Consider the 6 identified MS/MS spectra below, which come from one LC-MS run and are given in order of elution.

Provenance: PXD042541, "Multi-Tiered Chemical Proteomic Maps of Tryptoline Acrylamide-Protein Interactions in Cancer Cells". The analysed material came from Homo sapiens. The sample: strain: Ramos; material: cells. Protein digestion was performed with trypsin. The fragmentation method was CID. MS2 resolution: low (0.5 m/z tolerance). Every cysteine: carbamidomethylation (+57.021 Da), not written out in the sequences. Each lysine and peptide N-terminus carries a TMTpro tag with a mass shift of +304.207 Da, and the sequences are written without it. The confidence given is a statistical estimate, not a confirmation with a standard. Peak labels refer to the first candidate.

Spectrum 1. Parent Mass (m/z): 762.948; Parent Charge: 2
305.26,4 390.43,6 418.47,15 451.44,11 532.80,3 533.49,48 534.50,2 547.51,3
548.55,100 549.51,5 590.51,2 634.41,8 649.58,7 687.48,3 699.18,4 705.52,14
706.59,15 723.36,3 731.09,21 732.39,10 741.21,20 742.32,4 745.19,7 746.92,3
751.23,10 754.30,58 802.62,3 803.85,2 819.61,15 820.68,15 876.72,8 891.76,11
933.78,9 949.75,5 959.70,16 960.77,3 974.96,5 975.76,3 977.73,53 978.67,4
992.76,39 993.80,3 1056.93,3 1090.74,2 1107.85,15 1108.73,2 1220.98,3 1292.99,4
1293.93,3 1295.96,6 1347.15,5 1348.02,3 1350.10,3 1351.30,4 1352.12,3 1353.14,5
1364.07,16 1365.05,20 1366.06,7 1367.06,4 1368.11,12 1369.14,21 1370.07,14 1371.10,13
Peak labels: 451.44 is y1 +K | 548.55 is y2 +P | 649.58 is y3 +T | 706.59 is y4 +G | 820.68 is y5 +N | 891.76 is y6 +A | 992.76 is y7 +T | 1107.85 is y8 +D | 418.47 is b1 +L | 533.49 is b2 +D | 634.41 is b3 +T | 705.52 is b4 +A | 819.61 is b5 +N | 876.72 is b6 +G | 977.73 is b7 +T | 1090.74 is y8-NH3 | 687.48 is b4-H2O | 959.70 is b7-H2O | 390.43 is a1 | 949.75 is a7 | 754.30 is p-H2O^2 | 534.50 is b2 isotope | 549.51 is y2 isotope | 978.67 is b7 isotope | 993.80 is y7 isotope | 1108.73 is y8 isotope
Peptide call: LDTANGTPK
Match probability: 99%

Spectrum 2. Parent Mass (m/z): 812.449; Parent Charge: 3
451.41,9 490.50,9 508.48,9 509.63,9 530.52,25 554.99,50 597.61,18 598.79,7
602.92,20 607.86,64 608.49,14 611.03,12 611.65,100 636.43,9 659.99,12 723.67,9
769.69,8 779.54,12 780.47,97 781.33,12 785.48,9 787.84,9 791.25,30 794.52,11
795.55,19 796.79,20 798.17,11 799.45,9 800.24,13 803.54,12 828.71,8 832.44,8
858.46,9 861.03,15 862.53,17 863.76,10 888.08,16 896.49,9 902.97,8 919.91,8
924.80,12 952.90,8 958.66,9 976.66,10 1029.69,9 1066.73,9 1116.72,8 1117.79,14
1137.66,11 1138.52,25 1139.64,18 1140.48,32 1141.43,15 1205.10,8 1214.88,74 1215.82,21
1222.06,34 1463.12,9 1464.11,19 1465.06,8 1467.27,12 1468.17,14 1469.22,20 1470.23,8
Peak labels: 636.43 is y5 | 862.53 is y7 +PE | 1117.79 is y10 +PAS | 1214.88 is y11 +P | 607.86 is y11^2 | 490.50 is b3^2 +KLE | 554.99 is b4^2 +E | 1222.06 is b5 +I | 611.65 is b5^2 | 787.84 is b9^2 | 1215.82 is y11 isotope
Peptide call: KLEEIPPASPEMAQMR
Match probability: 90%

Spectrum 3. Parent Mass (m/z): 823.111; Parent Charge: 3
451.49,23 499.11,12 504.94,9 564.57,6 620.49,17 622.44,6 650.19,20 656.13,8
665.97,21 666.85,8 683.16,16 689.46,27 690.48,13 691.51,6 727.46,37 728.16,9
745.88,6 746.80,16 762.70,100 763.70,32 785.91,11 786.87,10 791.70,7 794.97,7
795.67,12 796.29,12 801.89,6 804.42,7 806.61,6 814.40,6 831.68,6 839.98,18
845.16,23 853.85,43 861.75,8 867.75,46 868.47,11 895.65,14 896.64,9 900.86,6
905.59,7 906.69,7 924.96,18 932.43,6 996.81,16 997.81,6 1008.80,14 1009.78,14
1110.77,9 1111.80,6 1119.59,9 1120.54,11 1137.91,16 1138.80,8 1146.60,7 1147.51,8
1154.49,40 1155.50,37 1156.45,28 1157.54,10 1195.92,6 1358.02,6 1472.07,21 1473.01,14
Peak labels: 451.49 is y1 +K | 564.57 is y2 +I | 762.70 is y4 +PT | 996.81 is y6 +PH | 499.11 is y6^2 | 1110.77 is y7 +N | 665.97 is y9^2 +GY | 924.96 is y13^2 | 620.49 is b3 +AED | 895.65 is b5 +FQ | 1008.80 is b6 +I | 504.94 is b6^2 | 1358.02 is b9 +EGY | 853.85 is b12^2 +NPH | 727.46 is b10-H2O^2 | 763.70 is y4 isotope | 896.64 is b5 isotope | 997.81 is y6 isotope | 1111.80 is y7 isotope
Peptide call: AEDFQIEGYNPHPTIK
Match probability: 99%

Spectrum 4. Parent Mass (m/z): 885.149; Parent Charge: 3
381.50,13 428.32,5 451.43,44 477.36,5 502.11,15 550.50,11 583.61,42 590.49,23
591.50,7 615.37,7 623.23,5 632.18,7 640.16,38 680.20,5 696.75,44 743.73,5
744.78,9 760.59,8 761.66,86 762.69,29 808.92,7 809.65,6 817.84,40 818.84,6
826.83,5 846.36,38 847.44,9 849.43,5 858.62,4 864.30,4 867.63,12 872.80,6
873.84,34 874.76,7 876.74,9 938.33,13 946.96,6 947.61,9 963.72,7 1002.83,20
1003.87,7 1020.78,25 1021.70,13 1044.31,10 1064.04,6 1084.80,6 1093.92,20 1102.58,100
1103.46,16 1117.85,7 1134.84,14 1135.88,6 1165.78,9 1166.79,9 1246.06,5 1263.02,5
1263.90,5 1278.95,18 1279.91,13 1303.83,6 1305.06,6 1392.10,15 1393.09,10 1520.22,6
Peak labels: 451.43 is y1 +K | 550.50 is y2 +V | 761.66 is y4 +PN | 381.50 is y4^2 | 876.74 is y5 +D | 963.72 is y6 +S | 1020.78 is y7 +G | 1134.84 is y8 +N | 1263.02 is y9 +Q | 632.18 is y9^2 | 826.83 is y12^2 +YLL | 477.36 is b2 +GD | 590.49 is b3 +I | 873.84 is b6 +PSV | 1002.83 is b7 +E | 1165.78 is b8 +Y | 583.61 is b8^2 | 1278.95 is b9 +L | 640.16 is b9^2 | 1392.10 is b10 +L | 696.75 is b10^2 | 1520.22 is b11 +Q | 760.59 is b11^2 | 817.84 is b12^2 +N | 846.36 is b13^2 +G | 743.73 is y4-H2O | 858.62 is y5-H2O | 1117.85 is y8-NH3 | 623.23 is y9-H2O^2 | 938.33 is b15-H2O^2 | 502.11 is b7^2 or y7-H2O^2 | 744.78 is y4-NH3 or y11^2 | 591.50 is b3 isotope | 762.69 is y4 isotope | 874.76 is b6 isotope | 1003.87 is b7 isotope | 1021.70 is y7 isotope | 1135.88 is y8 isotope | 1279.91 is b9 isotope | 1393.09 is b10 isotope
Peptide call: GDIPSVEYLLQNGSDPNVK
Match probability: 99%

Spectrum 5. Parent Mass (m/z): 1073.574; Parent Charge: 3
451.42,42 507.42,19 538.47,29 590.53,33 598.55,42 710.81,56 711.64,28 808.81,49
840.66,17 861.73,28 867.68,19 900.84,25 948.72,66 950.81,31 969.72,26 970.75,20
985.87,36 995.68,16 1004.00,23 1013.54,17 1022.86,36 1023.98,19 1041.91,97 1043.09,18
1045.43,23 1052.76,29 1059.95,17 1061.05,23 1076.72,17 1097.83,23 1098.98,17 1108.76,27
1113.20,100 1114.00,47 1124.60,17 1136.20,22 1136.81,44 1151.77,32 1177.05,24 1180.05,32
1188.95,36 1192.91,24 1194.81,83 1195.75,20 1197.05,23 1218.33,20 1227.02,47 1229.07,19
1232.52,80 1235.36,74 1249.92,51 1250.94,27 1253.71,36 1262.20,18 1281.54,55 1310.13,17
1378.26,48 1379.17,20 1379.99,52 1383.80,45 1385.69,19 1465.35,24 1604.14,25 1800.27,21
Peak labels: 451.42 is y1 +K | 538.47 is y2 +S | 867.68 is y5 +SEI | 1192.91 is y8 +DPL | 1249.92 is y9 +G | 710.81 is y11^2 +GL | 808.81 is y13^2 +PV | 1136.20 is y20^2 | 1180.05 is y21^2 +S | 507.42 is b2 +AM | 861.73 is b6 | 948.72 is b7 +S | 1604.14 is b14 | 985.87 is b18^2 | 1177.05 is b22^2 | 1383.80 is b12-H2O | 900.84 is b16^2 or y15-H2O^2 | 1250.94 is y9 isotope
Peptide call: AMPSGLSPGALDSDPVGLGDPLSEISK
Match probability: 90%

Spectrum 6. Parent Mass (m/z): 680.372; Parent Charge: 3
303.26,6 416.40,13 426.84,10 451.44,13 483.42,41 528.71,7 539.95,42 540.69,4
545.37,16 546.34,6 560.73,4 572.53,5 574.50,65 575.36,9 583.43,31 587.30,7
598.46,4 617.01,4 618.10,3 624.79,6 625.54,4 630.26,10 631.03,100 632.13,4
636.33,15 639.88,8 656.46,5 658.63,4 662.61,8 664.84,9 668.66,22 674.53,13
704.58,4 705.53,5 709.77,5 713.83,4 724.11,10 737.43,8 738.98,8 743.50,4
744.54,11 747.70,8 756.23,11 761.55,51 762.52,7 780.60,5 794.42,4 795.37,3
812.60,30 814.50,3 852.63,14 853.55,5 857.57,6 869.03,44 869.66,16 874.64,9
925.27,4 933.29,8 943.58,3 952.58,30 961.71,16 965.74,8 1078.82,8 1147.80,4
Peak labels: 303.26 is y2 +QR | 416.40 is y3 +I | 545.37 is y4 +E | 674.53 is y5 +E | 761.55 is y6 +S | 874.64 is y7 +L | 961.71 is y8 +S | 705.53 is b4 | 852.63 is b5 +F | 426.84 is b5^2 | 965.74 is b6 +L | 483.42 is b6^2 | 1078.82 is b7 +L | 539.95 is b7^2 | 583.43 is b8^2 +S | 812.60 is b12^2 | 869.03 is b13^2 +I | 933.29 is b14^2 +Q | 656.46 is y5-H2O | 743.50 is y6-H2O | 744.54 is y6-NH3 | 857.57 is y7-NH3 | 1147.80 is b8-H2O | 574.50 is b8-H2O^2 | 631.03 is b9-H2O^2 | 546.34 is y4 isotope | 762.52 is y6 isotope | 853.55 is b5 isotope
Peptide call: EAEAFLLSLSEEIQR
Match probability: 99%